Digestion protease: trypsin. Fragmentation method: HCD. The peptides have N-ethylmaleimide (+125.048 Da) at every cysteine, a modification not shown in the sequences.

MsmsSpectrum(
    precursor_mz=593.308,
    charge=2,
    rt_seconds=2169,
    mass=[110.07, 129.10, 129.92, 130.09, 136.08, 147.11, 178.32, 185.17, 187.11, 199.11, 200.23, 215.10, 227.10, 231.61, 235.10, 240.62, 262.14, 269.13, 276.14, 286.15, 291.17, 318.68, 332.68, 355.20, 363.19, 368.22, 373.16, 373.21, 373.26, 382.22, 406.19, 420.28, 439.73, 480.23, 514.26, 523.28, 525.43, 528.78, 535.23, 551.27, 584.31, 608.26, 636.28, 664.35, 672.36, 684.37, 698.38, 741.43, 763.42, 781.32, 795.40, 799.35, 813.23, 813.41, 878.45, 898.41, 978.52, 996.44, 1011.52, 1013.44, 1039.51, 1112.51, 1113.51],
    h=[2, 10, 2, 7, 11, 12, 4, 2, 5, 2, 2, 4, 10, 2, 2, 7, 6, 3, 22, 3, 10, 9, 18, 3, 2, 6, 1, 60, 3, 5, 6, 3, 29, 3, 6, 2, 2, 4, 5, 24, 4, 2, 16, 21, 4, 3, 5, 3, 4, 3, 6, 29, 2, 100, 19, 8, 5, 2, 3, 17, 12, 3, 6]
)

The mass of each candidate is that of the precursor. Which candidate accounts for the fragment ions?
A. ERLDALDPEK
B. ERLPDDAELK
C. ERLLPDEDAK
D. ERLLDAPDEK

ERLDALDPEK, option A.

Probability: 0.99
Ions assigned: y1-H2O 129.10, y1-NH3 130.09, y1 147.11, b2-NH3 269.13, b2 286.15, y3-H2O 355.20, y3 373.21, b3-NH3 382.22, b4 514.26, y9++ 528.78, parent-H2O++ 584.31, y6 672.36, b6 698.38, b7-H2O 795.40, b7 813.41, a9 1011.52, b9 1039.51
Another precursor seems to contribute: REHGALVDVYTEDGSK/3 at m/z 592.62, with y3 291.17, y4 406.19, b4 480.23, y5 535.23, b5 551.27, y6 636.28, b6 664.35, b7 763.42, y7 799.35, b8 878.45, y8 898.41, y9 1013.44, y10 1112.51